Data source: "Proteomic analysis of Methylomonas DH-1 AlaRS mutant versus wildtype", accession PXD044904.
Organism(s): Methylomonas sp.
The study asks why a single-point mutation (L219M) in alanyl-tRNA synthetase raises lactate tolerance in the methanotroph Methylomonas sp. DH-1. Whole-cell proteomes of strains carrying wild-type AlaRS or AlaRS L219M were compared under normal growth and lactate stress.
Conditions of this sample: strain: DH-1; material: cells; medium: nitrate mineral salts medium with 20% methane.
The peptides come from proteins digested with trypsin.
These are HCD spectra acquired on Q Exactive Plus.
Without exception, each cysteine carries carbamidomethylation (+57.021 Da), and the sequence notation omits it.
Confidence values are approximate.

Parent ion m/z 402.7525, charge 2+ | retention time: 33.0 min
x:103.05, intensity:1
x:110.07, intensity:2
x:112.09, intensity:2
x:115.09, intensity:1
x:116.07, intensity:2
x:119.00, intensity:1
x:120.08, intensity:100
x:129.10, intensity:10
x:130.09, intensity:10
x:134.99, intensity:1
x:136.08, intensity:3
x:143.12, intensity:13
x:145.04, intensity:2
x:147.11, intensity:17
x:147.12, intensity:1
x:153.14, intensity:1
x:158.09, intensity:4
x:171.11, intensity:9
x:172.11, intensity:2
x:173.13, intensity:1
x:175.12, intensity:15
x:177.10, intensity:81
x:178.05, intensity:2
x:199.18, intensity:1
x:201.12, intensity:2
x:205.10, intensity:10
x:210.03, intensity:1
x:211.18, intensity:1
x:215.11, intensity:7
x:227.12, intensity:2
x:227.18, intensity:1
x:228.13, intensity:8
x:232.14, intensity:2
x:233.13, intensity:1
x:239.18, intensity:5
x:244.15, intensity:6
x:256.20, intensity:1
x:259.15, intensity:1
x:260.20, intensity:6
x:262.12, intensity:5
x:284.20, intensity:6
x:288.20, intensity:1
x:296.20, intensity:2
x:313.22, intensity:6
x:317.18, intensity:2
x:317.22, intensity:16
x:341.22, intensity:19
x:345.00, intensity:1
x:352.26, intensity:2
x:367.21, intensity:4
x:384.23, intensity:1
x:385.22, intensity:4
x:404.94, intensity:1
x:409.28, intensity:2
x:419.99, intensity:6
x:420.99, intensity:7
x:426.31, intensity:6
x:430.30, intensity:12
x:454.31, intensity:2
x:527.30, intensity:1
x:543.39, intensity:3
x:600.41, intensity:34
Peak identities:
* 120.08 = immonium F
* 129.10 = y1-18
* 130.09 = y1-17
* 143.12 = internal GL-28
* 147.11 = y1
* 171.11 = internal GL
* 177.10 = a2
* 199.18 = internal LL-28
* 205.10 = b2
* 227.18 = internal LL
* 260.20 = y2
* 262.12 = b3
* 284.20 = internal GLL
* 317.22 = y3
* 341.22 = internal GLLG
* 430.30 = y4
* 527.30 = b6-18
* 543.39 = y5
* 600.41 = y6
Interpretation: GFGLLGIK
Confidence: high
PTMs: none; Calculated monoisotopic mass: 803.4905 Da; Cleavages seen: 6 of 7; Neutral mass: 803.490 Da